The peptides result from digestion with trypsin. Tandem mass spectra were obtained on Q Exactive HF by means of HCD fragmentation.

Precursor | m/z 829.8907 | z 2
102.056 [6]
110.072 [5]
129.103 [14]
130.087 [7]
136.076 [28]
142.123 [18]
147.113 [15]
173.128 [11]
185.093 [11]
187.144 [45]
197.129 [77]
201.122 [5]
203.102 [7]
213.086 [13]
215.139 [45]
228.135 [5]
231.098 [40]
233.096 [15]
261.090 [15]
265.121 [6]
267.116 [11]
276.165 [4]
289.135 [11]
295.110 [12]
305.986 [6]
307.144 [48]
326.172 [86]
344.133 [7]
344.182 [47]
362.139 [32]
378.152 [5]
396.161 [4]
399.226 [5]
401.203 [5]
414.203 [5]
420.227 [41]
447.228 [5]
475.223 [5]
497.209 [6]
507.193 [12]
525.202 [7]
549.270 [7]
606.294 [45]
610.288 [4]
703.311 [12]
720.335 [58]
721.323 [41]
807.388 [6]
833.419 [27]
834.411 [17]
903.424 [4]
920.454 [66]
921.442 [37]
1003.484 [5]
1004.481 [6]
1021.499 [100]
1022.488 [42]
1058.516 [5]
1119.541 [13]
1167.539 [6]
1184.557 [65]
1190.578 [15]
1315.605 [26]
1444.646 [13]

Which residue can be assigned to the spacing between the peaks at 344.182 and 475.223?
The residue mass of methionine (M) is 131.040, which matches the gap of 131.041.

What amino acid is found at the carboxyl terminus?
It is lysine (K).

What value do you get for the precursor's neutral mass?
Taking the proton mass 1.00728 off the m/z and then multiplying by 2 gives 1657.767 Da.

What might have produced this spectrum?
ITEMYTSINGELC[Carbamidomethyl]K
How sure: almost certain

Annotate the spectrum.
102.056 is imm. E; 129.103 is y1-H2O+; 130.087 is y1-NH3+; 136.076 is imm. Y; 147.113 is y1+; 173.128 is int(SI-CO); 187.144 is a2+; 197.129 is b2-H2O+; 201.122 is int(SI); 203.102 is int(TE-CO); 213.086 is int(TE-H2O); 215.139 is b2+; 228.135 is int(IN); 231.098 is int(TE); 233.096 is int(EM-CO); 261.090 is int(EM); 265.121 is int(YT); 267.116 is int(MY-CO); 289.135 is y2-H2O+; 295.110 is int(MY); 307.144 is y2+; 326.172 is b3-H2O+; 344.182 is b3+; 362.139 is int(TEM); 396.161 is int(MYT); 420.227 is y3+; 447.228 is a4+; 475.223 is b4+; 525.202 is int(TEMY); 549.270 is y4+; 606.294 is y5+; 703.311 is y6-NH3+; 720.335 is y6+; 721.323 is b6-H2O+; 833.419 is y7+; 903.424 is y8-NH3+; 920.454 is y8+; 921.442 is b8-H2O+; 1003.484 is y9-H2O+; 1004.481 is y9-NH3+; 1021.499 is y9+; 1167.539 is y10-NH3+; 1184.557 is y10+; 1315.605 is y11+; 1444.646 is y12+

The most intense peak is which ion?
The ion observed at m/z 1021.499 is y9+. It represents the last 9 residues (TSINGELCK), charge 1+.

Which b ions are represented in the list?
b2, b3 and b4.